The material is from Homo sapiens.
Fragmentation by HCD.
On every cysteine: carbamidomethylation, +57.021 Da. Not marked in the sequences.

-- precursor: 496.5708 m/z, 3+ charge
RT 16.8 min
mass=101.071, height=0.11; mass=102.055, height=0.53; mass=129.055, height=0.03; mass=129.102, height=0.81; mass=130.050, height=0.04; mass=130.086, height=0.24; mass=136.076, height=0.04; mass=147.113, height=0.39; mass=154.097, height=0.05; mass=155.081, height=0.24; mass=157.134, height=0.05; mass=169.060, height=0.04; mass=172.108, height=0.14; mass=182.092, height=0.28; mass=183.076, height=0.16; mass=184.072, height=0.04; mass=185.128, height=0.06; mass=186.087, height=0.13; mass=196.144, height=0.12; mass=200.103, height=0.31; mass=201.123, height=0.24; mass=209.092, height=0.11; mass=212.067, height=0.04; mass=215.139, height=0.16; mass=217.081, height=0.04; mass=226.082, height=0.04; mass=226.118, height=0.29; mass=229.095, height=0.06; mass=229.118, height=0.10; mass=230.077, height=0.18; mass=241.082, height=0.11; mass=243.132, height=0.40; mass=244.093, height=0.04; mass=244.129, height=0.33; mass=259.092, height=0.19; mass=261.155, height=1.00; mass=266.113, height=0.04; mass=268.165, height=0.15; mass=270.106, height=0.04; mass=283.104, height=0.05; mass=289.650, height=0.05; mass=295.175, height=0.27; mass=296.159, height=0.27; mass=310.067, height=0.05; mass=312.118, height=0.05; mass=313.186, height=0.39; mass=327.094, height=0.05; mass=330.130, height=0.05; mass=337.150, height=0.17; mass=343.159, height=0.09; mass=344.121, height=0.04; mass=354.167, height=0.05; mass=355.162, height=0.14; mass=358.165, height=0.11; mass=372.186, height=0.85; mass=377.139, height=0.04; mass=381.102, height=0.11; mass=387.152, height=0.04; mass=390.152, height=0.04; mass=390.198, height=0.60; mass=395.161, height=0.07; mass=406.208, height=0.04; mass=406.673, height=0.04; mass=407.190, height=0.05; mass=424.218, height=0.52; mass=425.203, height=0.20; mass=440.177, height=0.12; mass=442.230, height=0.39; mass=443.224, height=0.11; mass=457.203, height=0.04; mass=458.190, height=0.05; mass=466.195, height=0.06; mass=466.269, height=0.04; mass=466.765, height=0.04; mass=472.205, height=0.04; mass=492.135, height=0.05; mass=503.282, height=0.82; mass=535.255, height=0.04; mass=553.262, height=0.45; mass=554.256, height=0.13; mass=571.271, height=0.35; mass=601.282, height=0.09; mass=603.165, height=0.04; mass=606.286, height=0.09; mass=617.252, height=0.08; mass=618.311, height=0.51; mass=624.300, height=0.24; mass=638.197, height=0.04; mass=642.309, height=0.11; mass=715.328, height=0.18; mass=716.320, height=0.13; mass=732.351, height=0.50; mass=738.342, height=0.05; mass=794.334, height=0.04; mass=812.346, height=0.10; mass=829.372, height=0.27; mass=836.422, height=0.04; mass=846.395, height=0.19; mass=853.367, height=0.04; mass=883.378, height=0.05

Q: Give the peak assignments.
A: 147.113: y1, 261.155: y2, 390.198: y3, 503.282: y4, 618.311: y5, 732.351: y6, 846.395: y7, 200.103: b2, 313.186: b3, 442.230: b4, 571.271: b5, 642.309: b6, 129.102: y1-H2O, 130.086: y1-NH3, 244.129: y2-NH3, 372.186: y3-H2O, 601.282: y5-NH3, 715.328: y6-NH3, 358.165: y6-NH3^2, 829.372: y7-NH3, 182.092: b2-H2O, 183.076: b2-NH3, 295.175: b3-H2O, 296.159: b3-NH3, 424.218: b4-H2O, 425.203: b4-NH3, 553.262: b5-H2O, 624.300: b6-H2O, 738.342: b7-H2O, 853.367: b8-NH3, 101.071: a1, 172.108: a2, 157.134: internal AL-CO, 185.128: internal AL, 186.087: internal AN, 201.123: internal DL-CO, 215.139: internal LE-CO, 226.082: internal EN-H2O, 229.095: internal NN, 229.118: internal DL, 230.077: internal ND, 241.082: internal EE-H2O, 243.132: internal LE, 244.093: internal EN, 259.092: internal EE, 312.118: internal EEA-H2O, 330.130: internal EEA, 343.159: internal NDL, 344.121: internal NND, 457.203: internal NNDL, 472.205: internal NDLE, 102.055: imm(E)

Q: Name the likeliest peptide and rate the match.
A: QALEEANNDLENK [99%]

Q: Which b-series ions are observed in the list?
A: b2, b3, b4, b5 and b6.

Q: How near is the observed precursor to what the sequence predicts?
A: The theoretical value, m/z 496.5706, yields a relative error of +0.4 ppm.

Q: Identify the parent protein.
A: Keratin, type I cytoskeletal 9 (KRT9, P35527), residues 172 to 184.

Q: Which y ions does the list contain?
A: y1, y2, y3, y4, y5, y6 and y7.